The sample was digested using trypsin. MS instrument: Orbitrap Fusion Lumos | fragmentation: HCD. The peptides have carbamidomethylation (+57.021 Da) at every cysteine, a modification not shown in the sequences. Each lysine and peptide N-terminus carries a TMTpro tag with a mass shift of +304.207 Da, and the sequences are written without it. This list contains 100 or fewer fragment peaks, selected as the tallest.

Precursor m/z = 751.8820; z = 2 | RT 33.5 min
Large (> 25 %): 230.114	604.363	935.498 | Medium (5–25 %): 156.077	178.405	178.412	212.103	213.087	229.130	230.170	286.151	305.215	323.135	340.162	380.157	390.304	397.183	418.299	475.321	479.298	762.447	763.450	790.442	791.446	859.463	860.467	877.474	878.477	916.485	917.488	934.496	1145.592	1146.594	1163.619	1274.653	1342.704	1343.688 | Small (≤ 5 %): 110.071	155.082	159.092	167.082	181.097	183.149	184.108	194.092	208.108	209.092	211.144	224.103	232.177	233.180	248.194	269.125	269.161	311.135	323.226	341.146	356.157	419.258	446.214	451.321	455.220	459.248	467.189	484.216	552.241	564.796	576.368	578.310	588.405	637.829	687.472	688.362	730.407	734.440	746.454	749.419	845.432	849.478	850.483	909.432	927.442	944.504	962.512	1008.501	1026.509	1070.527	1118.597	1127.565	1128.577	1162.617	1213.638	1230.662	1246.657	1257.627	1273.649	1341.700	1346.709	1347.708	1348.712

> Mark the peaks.
  230.114 y2 +PN
  418.299 b1 +I
  475.321 b2 +G
  604.363 b3 +E
  790.442 b4 +W
  877.474 b5 +S
  934.496 b6 +G
  1145.592 b8 +PN
  1273.649 b9 +Q
  212.103 y2-H2O
  213.087 y2-NH3
  340.162 y3-H2O
  341.146 y3-NH3
  552.241 y5-NH3
  859.463 b5-H2O
  916.485 b6-H2O
  390.304 a1
  576.368 a3
  762.447 a4
  849.478 a5
  269.125 int. GPN
  356.157 int. SGPN
  397.183 int. GPNQ
  159.092 Imm-W
  305.215 whole tag

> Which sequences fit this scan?
IGEWSGPNQPN, probability 0.99

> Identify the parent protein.
Trinucleotide repeat-containing gene 6B protein (TNRC6B, Q9UPQ9), residues 522 to 532.

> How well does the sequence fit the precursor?
The expected m/z is 751.8816, making the error +0.6 ppm.

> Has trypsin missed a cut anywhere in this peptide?
No.

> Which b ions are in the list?
b1, b2, b3, b4, b5, b6, b8 and b9.